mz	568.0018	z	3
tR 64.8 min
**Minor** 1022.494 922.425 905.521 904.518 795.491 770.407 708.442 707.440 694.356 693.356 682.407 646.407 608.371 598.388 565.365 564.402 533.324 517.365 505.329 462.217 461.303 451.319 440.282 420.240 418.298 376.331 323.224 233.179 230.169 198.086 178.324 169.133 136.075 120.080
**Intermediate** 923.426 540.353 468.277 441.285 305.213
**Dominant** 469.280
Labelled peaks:
ion	m/z
b1 +[+304.2071]-L	418.298
b3 +ID	646.407
immonium F	120.080
intact tag	305.213
Top hit: [+304.2071]-LIDLEHLLFER
Est. probability: 0.35
Other possibilities: [+304.2071]-DIIEYAELK[+304.2071] (0.25); something unlisted (0.40)
Another sequence also explains some of the peaks.

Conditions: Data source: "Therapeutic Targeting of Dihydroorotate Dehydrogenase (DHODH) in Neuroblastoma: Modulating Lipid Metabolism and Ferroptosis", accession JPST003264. Material from Homo sapiens was analysed. Conditions of this sample: strain: SK-N-BE(2)C; material: cells; medium: DMEM with 10% fetal bovine serum; mixed conditions: Regorafenib vs DMSO vehicle, DHODH shRNA knockdown vs LacZ control; fraction: fraction 7. Enzymatic digestion was performed using trypsin. MS instrument: Orbitrap Fusion Lumos | fragmentation: HCD.